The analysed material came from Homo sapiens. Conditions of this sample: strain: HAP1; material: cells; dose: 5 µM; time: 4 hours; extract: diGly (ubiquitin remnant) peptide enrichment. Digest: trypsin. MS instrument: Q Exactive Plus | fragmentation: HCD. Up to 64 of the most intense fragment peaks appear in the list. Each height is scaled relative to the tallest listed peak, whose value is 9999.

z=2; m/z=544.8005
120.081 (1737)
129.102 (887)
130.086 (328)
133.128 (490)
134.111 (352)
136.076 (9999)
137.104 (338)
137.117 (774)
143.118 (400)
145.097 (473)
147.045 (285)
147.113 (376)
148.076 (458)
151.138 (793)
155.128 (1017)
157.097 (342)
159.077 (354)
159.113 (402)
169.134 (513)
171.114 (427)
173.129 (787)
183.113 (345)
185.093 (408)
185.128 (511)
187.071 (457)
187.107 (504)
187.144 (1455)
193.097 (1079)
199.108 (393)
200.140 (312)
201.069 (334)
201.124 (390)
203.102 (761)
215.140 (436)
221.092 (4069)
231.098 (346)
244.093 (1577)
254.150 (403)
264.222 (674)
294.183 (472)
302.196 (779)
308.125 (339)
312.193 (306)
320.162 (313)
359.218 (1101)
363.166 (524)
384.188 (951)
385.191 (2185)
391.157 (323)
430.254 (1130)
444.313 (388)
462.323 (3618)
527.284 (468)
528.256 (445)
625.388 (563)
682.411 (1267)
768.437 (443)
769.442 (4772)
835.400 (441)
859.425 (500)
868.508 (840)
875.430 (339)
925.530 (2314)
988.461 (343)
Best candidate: YGVSGYPTLK[+4.0251]
Confidence: secure
Calculated mass: 1087.5852 Da | Mass error: +1.2 ppm | Matched intensity: 61% | Backbone bonds with an ion: 8 of 9 | Species: Homo sapiens | Observed mass: 1087.586 Da
What each peak is: y1 +K[+4.0251] (151.138), y2 +L (264.222), y4 +PT (462.323), y5 +Y (625.388), y6 +G (682.411), y7 +S (769.442), y8 +V (868.508), y9 +G (925.530), b2 +YG (221.092), b3 +V (320.162), y1-H2O (133.128), y1-NH3 (134.111), y4-H2O (444.313), a2 (193.097), GV-CO internal (129.102), GV internal (157.097), VS-CO internal (159.113), PT-CO internal (171.114), VS internal (187.107), TL-CO internal (187.144), PT internal (199.108), TL internal (215.140), PTL-H2O internal (294.183), SGY internal (308.125), PTL internal (312.193), imm(Y) (136.076)